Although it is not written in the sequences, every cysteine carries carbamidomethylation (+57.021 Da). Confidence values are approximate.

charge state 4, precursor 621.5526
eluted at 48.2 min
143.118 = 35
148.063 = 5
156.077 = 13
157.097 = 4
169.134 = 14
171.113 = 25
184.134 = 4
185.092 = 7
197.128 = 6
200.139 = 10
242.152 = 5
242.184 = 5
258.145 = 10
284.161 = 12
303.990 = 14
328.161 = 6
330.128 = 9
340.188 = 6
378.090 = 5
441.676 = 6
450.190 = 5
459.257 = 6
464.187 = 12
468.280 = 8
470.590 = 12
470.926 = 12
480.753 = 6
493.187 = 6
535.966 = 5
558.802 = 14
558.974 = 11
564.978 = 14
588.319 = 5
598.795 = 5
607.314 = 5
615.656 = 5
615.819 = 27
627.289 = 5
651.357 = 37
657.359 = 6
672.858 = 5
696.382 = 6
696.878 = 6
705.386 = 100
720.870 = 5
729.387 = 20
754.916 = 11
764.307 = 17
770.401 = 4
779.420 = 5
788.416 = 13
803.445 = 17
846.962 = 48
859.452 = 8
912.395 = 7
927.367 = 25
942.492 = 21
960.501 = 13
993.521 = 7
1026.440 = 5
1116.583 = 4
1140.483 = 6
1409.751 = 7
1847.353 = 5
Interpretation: KVDM[Oxidation]CNYVNINGVTAHPHIER, almost certain, 99%
Formula: C105H167N33O33S2
Mass error: -1.3 ppm
Matched intensity: 33%
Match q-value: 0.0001
From protein: Retinoid isomerohydrolase (rpe65a, Q6PBW5)
Taxon: Danio rerio
Residues the ladder does not order: K1-N6, G12-V13, P17-R21
Fragment matches:
143.118 = 35 unassigned
148.063 = 5 unassigned
156.077 = 13 unassigned
157.097 = 4 unassigned
169.134 = 14 unassigned
171.113 = 25 unassigned
184.134 = 4 unassigned
185.092 = 7 unassigned
197.128 = 6 unassigned
200.139 = 10 unassigned
242.152 = 5 unassigned
242.184 = 5 unassigned
258.145 = 10 int. GVT
284.161 = 12 unassigned
303.990 = 14 unassigned
328.161 = 6 unassigned
330.128 = 9 unassigned
340.188 = 6 unassigned
378.090 = 5 unassigned
441.676 = 6 unassigned
450.190 = 5 unassigned
459.257 = 6 unassigned
464.187 = 12 b7²⁺
468.280 = 8 unassigned
470.590 = 12 unassigned
470.926 = 12 unassigned
480.753 = 6 y8²⁺
493.187 = 6 unassigned
535.966 = 5 unassigned
558.802 = 14 y10²⁺
558.974 = 11 unassigned
564.978 = 14 unassigned
588.319 = 5 unassigned
598.795 = 5 unassigned
607.314 = 5 y11-NH3²⁺
615.656 = 5 unassigned
615.819 = 27 y11²⁺
627.289 = 5 b10²⁺
651.357 = 37 y5
657.359 = 6 unassigned
672.858 = 5 unassigned
696.382 = 6 unassigned
696.878 = 6 unassigned
705.386 = 100 unassigned
720.870 = 5 y13-NH3²⁺
729.387 = 20 y13²⁺
754.916 = 11 unassigned
764.307 = 17 b6
770.401 = 4 y6-H2O
779.420 = 5 unassigned
788.416 = 13 y6
803.445 = 17 unassigned
846.962 = 48 unassigned
859.452 = 8 y7
912.395 = 7 unassigned
927.367 = 25 b7
942.492 = 21 y8-H2O
960.501 = 13 y8
993.521 = 7 unassigned
1026.440 = 5 b8
1116.583 = 4 y10
1140.483 = 6 b9
1409.751 = 7 unassigned
1847.353 = 5 unassigned

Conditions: The sample analysed here came from Danio rerio. Experimental condition: material: photoreceptor outer segments (retina); genotype: bbs1 knockout; time: adult, 5 months; extract: sucrose gradient enriched outer segments. Digestion of the proteins employed trypsin. Fragment spectra were generated by HCD and measured on Q Exactive HF.